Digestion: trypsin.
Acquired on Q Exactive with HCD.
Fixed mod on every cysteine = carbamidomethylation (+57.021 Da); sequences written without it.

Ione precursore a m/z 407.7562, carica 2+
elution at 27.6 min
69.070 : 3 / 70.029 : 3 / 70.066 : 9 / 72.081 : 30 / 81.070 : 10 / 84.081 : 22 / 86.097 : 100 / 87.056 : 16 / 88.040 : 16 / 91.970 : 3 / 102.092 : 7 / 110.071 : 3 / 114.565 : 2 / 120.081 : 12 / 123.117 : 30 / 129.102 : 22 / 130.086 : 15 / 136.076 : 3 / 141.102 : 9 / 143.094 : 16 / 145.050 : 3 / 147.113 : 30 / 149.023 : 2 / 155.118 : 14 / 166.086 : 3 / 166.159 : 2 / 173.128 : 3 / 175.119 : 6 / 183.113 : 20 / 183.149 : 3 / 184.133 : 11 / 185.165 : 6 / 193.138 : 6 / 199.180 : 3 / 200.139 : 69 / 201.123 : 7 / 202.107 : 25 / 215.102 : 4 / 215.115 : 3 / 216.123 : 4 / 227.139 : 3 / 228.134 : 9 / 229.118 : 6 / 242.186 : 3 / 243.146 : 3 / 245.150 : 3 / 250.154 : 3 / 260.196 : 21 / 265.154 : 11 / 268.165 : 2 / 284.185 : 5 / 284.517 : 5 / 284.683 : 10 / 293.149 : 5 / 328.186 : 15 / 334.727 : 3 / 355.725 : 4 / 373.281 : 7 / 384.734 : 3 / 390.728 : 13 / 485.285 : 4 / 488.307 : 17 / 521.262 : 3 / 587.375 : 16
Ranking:
- NLVDILK (0.95)
Molecular formula: C37H67N9O11; Matched intensity: 59%; Backbone bonds with an ion: 5 of 6; Residues whose order the peaks leave open: N1-L2
Peaks accounted for: imm(V) = 72.081, imm(K-NH3) = 84.081, imm(L/I) = 86.097, a1 = 87.056, imm(D) = 88.040, y1-H2O = 129.102, y1-NH3 = 130.086, y1 = 147.113, a2 = 200.139, internal-DI-CO = 201.123, internal-VD = 215.102, b2 = 228.134, internal-DI = 229.118, y2-H2O = 242.186, y2 = 260.196, internal-LVD = 328.186, y3 = 373.281, y4 = 488.307, y5 = 587.375